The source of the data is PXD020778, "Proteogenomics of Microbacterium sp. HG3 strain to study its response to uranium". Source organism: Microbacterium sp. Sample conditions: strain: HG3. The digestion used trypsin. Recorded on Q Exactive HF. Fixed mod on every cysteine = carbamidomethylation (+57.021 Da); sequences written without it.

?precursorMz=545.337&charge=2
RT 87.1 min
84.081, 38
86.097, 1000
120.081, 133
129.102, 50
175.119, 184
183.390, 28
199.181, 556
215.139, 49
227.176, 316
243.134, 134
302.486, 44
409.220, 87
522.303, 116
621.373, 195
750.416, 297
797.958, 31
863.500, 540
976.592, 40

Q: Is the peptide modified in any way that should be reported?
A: No reportable modification.

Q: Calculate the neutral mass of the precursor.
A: Multiplying (m/z − 1.00728) by 2 gives a neutral mass of 1088.659 Da.

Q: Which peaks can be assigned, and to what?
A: 175.119 = y1; 409.220 = y3; 522.303 = y4; 621.373 = y5; 750.416 = y6; 863.500 = y7; 976.592 = y8; 227.176 = b2; 199.181 = a2; 215.139 = int LE-CO; 243.134 = int LE; 86.097 = L/I immonium

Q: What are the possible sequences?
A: LLLEVLAYR
Posterior probability: 0.99
Also possible: none close

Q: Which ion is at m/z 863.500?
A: For m/z 863.500, the assignment is y7: the last 7 residues (LEVLAYR), charge 1+.

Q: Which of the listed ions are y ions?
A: y1, y3, y4, y5, y6, y7 and y8.

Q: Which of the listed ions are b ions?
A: b2.

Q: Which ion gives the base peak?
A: The peak at m/z 86.097 is L/I immonium: the immonium ion of leucine or isoleucine.